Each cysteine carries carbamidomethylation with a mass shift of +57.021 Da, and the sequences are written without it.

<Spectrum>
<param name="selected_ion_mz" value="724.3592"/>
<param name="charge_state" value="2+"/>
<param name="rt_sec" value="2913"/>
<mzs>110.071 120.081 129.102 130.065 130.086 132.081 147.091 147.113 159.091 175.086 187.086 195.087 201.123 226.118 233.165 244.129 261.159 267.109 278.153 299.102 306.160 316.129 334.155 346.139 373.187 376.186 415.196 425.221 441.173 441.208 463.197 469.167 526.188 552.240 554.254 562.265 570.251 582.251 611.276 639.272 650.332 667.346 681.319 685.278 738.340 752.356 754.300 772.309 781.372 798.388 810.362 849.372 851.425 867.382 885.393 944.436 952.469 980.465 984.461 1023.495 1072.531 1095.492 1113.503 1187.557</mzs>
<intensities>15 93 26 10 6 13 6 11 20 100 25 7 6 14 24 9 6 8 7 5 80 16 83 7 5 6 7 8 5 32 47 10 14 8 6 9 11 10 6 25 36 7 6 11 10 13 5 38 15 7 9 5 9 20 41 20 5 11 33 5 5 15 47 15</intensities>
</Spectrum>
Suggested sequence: FLDKYMPQFMK
Reliability: 0.99
Modifications: none; Molecular formula: C69H102N14O16S2; Backbone bonds with an ion: 8 of 10; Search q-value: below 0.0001; Protein match: Oligoribonuclease, mitochondrial (REXO2, Q9Y3B8); Location: 150-160; Organism: Homo sapiens; Measured neutral mass: 1446.704 Da; Residues the ladder does not order: F1-L2, P7-Q8
Identified fragments: imm F (120.081), y1-H2O (129.102), y1-NH3 (130.086), y1 (147.113), a2 (233.165), b2 (261.159), y2 (278.153), int(PQF) (373.187), b3 (376.186), y3 (425.221), y5 (650.332), b5 (667.346), y6 (781.372), b6 (798.388), y7 (944.436), b8 (1023.495), y8 (1072.531), y9 (1187.557)

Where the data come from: Source organism: Homo sapiens. Sample details: material: right atrium biopsy; clinical group: mitral valve regurgitation; fraction: 6. Cleaved with trypsin. Instrument: Q Exactive (fragmentation by HCD).